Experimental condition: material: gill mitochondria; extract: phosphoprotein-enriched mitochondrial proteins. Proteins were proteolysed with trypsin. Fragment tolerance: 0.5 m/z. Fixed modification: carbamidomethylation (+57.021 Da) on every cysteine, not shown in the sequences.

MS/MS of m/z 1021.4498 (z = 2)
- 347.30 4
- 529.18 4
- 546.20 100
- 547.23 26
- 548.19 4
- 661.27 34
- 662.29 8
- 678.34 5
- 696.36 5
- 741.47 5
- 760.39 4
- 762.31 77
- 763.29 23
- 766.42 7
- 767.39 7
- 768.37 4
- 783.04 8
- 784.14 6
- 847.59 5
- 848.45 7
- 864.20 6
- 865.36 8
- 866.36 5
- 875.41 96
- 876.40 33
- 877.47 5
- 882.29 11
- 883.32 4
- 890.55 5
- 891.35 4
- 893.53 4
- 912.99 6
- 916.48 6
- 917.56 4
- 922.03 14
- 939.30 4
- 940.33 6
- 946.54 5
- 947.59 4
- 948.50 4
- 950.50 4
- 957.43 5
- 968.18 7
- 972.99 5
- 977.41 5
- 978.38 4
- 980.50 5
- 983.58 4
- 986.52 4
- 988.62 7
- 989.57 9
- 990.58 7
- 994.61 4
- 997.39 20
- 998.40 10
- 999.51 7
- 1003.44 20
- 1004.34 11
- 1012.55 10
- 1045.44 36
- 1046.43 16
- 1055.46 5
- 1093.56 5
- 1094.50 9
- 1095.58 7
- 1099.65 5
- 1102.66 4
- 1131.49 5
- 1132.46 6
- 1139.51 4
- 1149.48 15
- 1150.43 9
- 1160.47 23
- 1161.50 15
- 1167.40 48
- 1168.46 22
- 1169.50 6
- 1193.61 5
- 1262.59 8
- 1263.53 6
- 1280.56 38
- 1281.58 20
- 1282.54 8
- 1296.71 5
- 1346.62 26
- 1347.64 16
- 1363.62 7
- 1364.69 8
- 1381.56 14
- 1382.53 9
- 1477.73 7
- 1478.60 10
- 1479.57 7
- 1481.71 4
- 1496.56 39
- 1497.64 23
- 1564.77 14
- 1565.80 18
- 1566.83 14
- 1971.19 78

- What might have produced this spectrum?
  AQFMSMWDGIITDPNCR [0.99]

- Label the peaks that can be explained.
  b3+ (347.30) | y4-NH3+ (529.18) | y4+ (546.20) | y5+ (661.27) | y5+ 13C (662.29) | b6-H2O+ (678.34) | b6+ (696.36) | y6+ (762.31) | y6+ 13C (763.29) | y14++ (848.45) | b7-NH3+ (865.36) | b7-NH3+ 13C (866.36) | y7+ (875.41) | y7+ 13C (876.40) | b7+ (882.29) | b7+ 13C (883.32) | y15++ (922.03) | b8-NH3+ (980.50) | y8+ (988.62) | b8+ (997.39) | b8+ 13C (998.40) | precursor-H2O++ (1012.55) | y9+ (1045.44) | y9+ 13C (1046.43) | a10+ (1139.51) | b10-H2O+ (1149.48) | y10+ (1160.47) | y10+ 13C (1161.50) | b10+ (1167.40) | b10+ 13C (1168.46) | b11-H2O+ (1262.59) | b11+ (1280.56) | b11+ 13C (1281.58) | y11+ (1346.62) | y11+ 13C (1347.64) | b12-H2O+ (1363.62) | b12-NH3+ (1364.69) | b12+ (1381.56) | b12+ 13C (1382.53) | y12+ (1477.73) | b13-H2O+ (1478.60) | b13+ (1496.56) | b13+ 13C (1497.64) | y13+ (1564.77)

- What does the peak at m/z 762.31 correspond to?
  You are looking at y6+ at m/z 762.31, which corresponds to the last 6 residues (TDPNCR), charge 1+.